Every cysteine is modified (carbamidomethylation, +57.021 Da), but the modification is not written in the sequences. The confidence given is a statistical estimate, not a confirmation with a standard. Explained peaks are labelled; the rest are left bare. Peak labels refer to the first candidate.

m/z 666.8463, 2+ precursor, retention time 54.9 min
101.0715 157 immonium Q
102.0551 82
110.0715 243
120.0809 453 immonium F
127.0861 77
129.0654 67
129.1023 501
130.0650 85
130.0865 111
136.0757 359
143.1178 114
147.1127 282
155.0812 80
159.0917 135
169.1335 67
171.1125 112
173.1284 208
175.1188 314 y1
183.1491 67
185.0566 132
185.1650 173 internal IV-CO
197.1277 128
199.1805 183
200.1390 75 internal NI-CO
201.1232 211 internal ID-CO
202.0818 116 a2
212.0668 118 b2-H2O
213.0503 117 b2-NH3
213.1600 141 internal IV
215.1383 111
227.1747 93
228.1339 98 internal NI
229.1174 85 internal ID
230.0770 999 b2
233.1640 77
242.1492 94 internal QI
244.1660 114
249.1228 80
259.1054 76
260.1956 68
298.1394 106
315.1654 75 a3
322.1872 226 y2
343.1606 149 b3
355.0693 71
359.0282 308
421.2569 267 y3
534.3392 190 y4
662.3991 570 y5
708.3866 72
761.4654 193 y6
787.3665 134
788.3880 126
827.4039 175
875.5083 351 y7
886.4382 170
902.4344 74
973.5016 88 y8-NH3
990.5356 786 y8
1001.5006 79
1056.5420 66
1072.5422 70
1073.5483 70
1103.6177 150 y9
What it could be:
- DNIDNVQIVFR	99%
Explained intensity: 55%
Bond coverage: 9 of 10
Observed mass: 1331.678 Da

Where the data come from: The proteins underwent trypsin digestion. The mass spectrometer was Q Exactive HF.